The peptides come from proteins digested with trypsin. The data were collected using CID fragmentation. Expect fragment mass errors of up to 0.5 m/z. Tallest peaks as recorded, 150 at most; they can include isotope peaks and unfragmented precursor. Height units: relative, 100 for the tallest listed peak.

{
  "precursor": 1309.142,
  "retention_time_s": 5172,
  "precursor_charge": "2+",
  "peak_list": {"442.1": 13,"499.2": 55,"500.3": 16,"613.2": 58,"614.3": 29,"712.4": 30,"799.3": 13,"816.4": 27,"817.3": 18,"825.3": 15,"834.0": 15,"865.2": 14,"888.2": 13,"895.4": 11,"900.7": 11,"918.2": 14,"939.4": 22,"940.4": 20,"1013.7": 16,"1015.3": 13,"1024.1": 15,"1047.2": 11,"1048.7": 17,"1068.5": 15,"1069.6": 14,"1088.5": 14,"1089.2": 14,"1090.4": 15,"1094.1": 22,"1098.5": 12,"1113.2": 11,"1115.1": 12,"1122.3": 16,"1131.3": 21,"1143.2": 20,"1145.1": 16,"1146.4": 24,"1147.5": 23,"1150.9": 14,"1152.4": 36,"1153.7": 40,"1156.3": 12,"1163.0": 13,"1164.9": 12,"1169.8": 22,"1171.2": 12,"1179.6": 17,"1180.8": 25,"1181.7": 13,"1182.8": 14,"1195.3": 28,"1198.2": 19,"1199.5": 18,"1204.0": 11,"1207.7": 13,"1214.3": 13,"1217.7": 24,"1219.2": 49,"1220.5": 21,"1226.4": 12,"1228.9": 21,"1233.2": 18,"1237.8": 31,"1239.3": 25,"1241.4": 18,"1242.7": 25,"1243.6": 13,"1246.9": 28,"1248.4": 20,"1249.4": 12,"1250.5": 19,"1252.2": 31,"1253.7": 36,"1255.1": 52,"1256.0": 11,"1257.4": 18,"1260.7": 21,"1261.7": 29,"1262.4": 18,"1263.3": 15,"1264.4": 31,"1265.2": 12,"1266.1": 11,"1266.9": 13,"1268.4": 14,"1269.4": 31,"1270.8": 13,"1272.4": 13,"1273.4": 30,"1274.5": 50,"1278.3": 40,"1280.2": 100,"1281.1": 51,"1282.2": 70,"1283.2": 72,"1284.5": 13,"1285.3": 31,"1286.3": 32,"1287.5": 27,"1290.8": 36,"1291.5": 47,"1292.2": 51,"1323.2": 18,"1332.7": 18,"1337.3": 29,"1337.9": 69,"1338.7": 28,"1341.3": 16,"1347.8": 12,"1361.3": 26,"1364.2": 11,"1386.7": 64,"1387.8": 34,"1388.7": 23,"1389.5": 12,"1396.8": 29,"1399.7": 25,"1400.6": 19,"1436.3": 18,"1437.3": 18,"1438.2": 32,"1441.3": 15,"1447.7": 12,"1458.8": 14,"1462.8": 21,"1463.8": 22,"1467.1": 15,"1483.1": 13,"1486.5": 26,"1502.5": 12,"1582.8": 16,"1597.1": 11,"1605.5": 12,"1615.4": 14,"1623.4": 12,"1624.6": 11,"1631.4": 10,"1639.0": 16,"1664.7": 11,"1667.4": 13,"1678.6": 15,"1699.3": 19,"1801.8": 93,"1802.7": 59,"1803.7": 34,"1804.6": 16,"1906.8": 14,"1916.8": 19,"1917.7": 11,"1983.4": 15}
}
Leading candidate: LGSALMQDPSMSSMLENLVNPVQR (90%)
Chemical formula: C109H185N31O37S3 | Calculated mass: 2616.2710 Da | Matched intensity: 18% | Bond coverage: 12 of 23 | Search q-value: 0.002 | Precursor neutral mass: 2616.269 Da
What each peak is:
b5	442.1
y4	499.2
y4 M+1	500.3
y5	613.2
y5 M+1	614.3
y6	712.4
b8-NH3	799.3
b8	816.4
b8 M+1	817.3
y7	825.3
b9-H2O	895.4
y8	939.4
y9	1068.5
b11	1131.3
y20^2+	1145.1
b13-H2O	1287.5
y12	1399.7
y12 M+1	1400.6
b16	1678.6
y16	1801.8
y16 M+1	1802.7
y17	1916.8
y17 M+1	1917.7